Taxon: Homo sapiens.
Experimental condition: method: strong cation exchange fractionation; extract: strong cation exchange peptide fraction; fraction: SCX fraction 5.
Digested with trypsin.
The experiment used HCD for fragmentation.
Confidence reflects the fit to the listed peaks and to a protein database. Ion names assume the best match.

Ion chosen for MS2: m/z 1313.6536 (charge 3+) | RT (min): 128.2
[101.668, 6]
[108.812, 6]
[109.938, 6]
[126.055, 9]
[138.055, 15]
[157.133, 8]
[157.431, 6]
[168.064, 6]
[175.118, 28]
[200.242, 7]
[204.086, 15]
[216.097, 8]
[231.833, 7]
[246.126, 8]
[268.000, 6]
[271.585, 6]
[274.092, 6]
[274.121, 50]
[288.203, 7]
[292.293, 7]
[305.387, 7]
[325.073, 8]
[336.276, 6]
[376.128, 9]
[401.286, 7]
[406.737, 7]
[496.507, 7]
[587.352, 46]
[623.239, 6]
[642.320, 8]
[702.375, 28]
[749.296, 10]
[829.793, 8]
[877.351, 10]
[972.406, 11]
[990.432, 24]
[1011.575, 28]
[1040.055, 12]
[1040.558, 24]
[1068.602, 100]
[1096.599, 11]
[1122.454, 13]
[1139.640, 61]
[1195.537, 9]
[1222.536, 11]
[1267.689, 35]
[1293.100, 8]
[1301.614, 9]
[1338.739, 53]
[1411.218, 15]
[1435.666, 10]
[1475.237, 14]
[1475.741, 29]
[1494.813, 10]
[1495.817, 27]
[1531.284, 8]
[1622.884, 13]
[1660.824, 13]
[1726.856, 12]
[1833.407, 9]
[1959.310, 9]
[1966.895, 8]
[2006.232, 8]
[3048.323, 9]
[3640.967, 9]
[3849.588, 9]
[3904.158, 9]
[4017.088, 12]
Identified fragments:
y1 175.118
y2 288.203
y3 401.286
y5 587.352
y6 702.375
y9 1011.575
y10 1068.602
y11 1139.640
y12 1267.689
y13 1338.739
y15 1494.813
y17 1622.884
y22²⁺ 1040.055
y23²⁺ 1096.599
y30²⁺ 1531.284
b2 274.121
b6 749.296
b7 877.351
b8 990.432
b27²⁺ 1435.666
a2 246.126
int SQ 216.097
int C[+57.0215]SQ 376.128
y22²⁺ 13C 1040.558
y15 13C 1495.817
Proposed peptide: LC[+57.0215]SQMEQLEQENQQLKEGAAGAGVAQAGPLVDGELLR picked at isotope +1
How sure: 0.85
Other candidates: none
PTMs: carbamidomethylation on C2 | Elemental formula: C164H273N49O59S2 | Bond coverage: 18 of 36 | Protein match: GRIP1-associated protein 1 (GRIPAP1, Q4V328) | Observed mass: 3937.939 Da (M+1 peak)